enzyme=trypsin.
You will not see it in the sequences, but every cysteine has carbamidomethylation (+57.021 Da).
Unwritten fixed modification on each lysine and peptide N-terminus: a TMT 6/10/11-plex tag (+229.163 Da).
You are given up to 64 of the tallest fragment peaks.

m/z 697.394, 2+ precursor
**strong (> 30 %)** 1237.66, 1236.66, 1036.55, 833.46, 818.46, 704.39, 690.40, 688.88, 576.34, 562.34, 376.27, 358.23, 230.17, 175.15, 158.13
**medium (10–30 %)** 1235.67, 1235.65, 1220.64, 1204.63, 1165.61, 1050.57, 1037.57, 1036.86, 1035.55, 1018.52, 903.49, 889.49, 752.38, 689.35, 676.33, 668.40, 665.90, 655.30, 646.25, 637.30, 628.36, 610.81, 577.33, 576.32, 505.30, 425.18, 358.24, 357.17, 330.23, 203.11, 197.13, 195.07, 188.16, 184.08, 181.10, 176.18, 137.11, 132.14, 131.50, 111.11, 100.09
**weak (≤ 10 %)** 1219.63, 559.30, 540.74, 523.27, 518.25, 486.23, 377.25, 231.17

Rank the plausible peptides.
QFAQQADK
Probability correct: 99%

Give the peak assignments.
230.17 = cleaved tag | 330.23 = a1 | 358.23 = b1 | 376.27 = y1 | 505.30 = b2 | 562.34 = y3 | 576.34 = b3 | 688.88 = precursor-NH3²⁺ | 690.40 = y4 | 704.39 = b4 | 818.46 = y5 | 889.49 = y6 | 903.49 = b6 | 1018.52 = b7 | 1036.55 = y7

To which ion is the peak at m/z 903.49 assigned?
m/z 903.49 is b6: the first 6 residues (QFAQQA), charge 1+.

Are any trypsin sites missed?
There are none.

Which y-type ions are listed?
y1, y3, y4, y5, y6 and y7.

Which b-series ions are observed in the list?
b1, b2, b3, b4, b6 and b7.